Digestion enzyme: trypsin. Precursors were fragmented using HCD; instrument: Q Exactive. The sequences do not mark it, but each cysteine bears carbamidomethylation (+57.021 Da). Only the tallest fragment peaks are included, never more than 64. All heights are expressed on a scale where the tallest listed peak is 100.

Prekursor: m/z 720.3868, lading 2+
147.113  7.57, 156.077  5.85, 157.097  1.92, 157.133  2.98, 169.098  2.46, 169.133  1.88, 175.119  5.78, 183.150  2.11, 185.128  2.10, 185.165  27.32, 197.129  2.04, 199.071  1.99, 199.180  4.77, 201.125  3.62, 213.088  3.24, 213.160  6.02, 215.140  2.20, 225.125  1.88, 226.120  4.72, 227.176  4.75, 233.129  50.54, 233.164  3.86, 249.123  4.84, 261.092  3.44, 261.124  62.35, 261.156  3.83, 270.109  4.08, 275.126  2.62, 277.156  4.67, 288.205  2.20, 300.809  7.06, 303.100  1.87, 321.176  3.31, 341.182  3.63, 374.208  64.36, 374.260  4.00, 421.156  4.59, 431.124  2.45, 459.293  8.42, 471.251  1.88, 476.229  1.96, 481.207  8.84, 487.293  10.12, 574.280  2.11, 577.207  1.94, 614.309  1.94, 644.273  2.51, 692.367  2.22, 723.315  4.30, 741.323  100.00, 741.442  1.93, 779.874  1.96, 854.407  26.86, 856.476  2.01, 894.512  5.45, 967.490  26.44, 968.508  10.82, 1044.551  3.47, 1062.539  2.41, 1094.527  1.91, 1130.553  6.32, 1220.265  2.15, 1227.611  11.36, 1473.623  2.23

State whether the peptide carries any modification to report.
No reportable modification.

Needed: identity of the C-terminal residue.
Lysine [K].

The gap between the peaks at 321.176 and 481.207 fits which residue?
The match is cysteine (C) with carbamidomethylation: gap 160.031, residue mass 160.031.

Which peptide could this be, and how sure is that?
VIPYLIPYCSSK 0.99

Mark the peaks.
* 147.113 = y1
* 321.176 = y3
* 481.207 = y4
* 644.273 = y5
* 741.323 = y6
* 854.407 = y7
* 967.490 = y8
* 1130.553 = y9
* 1227.611 = y10
* 614.309 = y10 2+
* 213.160 = b2
* 723.315 = y6-H2O
* 185.165 = a2
* 199.180 = LI-CO internal
* 227.176 = LI internal
* 233.129 = PY-CO internal
* 261.124 = PY internal
* 277.156 = YL internal
* 374.208 = IPY internal
* 421.156 = PYC internal
* 487.293 = IPYL internal

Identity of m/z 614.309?
m/z 614.309 represents y10 2+, namely the last 10 residues (PYLIPYCSSK), charge 2+.

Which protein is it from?
17-beta-hydroxysteroid dehydrogenase 13 (Hsd17b13, Q5M875), residues 178 to 189.

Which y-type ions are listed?
y1, y3, y4, y5, y6, y7, y8, y9 and y10.